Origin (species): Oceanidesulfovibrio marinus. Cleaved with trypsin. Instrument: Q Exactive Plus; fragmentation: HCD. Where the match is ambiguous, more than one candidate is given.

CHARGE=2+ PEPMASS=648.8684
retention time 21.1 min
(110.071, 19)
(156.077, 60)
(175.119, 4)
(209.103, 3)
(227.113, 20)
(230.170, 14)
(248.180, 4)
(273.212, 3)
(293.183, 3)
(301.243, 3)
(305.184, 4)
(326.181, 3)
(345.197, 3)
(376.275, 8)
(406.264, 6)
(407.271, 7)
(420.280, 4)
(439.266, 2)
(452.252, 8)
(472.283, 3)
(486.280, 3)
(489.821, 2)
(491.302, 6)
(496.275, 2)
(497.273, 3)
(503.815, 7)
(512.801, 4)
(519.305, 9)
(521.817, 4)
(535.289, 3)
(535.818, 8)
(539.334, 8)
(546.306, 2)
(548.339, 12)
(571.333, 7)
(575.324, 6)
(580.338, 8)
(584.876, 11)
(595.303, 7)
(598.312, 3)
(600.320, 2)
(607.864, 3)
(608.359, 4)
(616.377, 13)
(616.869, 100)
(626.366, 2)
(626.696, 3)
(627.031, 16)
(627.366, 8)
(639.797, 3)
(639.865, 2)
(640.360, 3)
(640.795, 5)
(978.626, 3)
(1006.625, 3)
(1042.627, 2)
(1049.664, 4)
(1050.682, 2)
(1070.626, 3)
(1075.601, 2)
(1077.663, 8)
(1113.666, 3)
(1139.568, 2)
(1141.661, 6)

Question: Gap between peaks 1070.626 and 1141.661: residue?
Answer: A gap of 71.035 fits alanine (A), residue mass 71.037.

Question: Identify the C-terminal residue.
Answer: The residue is histidine (H).

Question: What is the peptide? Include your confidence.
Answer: [TMT6plex]-DRPLM[Oxidation]IVAH, 0.98

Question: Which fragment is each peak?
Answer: {"616.869": "prec-CH4SO^2", "156.077": "y1", "227.113": "y2", "110.071": "imm. H", "230.170": "cleaved tag", "535.818": "b7^2", "1077.663": "b8-CH4SO", "580.338": "b3-H2O", "571.333": "b8^2", "1141.661": "b8", "345.197": "b1", "1070.626": "b7", "209.103": "y2-H2O", "640.360": "prec-NH3^2", "1006.625": "b7-CH4SO", "486.280": "b6^2", "1113.666": "a8", "326.181": "y3", "639.865": "prec-H2O^2", "1042.627": "a7", "439.266": "y4"}

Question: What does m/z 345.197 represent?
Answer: The m/z 345.197 peak is b1, meaning the first residue (D), charge 1+.

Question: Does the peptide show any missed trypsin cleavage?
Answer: There are none.